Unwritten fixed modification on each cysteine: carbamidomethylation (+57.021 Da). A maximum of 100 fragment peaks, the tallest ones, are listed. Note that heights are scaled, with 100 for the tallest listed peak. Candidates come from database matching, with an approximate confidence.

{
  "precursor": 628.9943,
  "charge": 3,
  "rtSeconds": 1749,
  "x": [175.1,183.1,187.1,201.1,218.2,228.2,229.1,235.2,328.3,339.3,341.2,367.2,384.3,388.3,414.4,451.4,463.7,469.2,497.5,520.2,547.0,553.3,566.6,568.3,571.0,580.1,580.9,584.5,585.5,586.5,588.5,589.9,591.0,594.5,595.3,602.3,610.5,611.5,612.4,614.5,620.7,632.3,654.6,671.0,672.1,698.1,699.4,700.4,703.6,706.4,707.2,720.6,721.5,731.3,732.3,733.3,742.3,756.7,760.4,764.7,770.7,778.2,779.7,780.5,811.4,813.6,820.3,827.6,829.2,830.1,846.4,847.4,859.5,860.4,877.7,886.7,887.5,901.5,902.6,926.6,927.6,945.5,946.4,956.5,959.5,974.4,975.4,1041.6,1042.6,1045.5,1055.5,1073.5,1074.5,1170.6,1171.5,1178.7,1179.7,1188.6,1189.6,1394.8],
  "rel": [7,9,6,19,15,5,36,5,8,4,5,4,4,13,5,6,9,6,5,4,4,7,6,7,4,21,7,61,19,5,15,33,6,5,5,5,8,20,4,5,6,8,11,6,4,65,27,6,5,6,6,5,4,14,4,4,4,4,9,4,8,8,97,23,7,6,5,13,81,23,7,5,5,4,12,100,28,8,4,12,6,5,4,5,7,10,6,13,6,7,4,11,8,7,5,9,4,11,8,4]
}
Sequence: IDVYSEHDVKDPVGIAK 99%
Modified residues: none | Monoisotopic mass: 1883.9629 Da | Precursor mass error: -1.0 ppm | Explained intensity: 54% | Cleavages seen: 13 of 16 | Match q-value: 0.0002 | Observed mass: 1883.961 Da | Residues the ladder does not order: K10-D11, P12-V13, A16-K17
What each peak is:
218.2: y2
388.3: y4
584.5: y6
827.6: y8
414.4: y8++
926.6: y9
463.7: y9++
1041.6: y10
1178.7: y11
589.9: y11++
654.6: y12++
1394.8: y13
698.1: y13++
779.7: y14++
829.2: y15++
886.7: y16++
229.1: b2
328.3: b3
959.5: b8
778.2: b14++
201.1: a2 or y2-NH3
585.5: y6 13C
927.6: y9 13C
1042.6: y10 13C
1179.7: y11 13C

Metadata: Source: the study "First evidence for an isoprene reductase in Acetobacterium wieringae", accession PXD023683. Conditions of this sample: organism: enrichment culture (Acetobacterium wieringae and Comamonas sp.); material: cells; medium: H2/bicarbonate minimal medium; treatment: isoprene; time: 10 days. Proteins were proteolysed with trypsin. The fragmentation method was HCD, and the measurements were made on Orbitrap Fusion Lumos. Fragment m/z values are accurate only to about 0.5.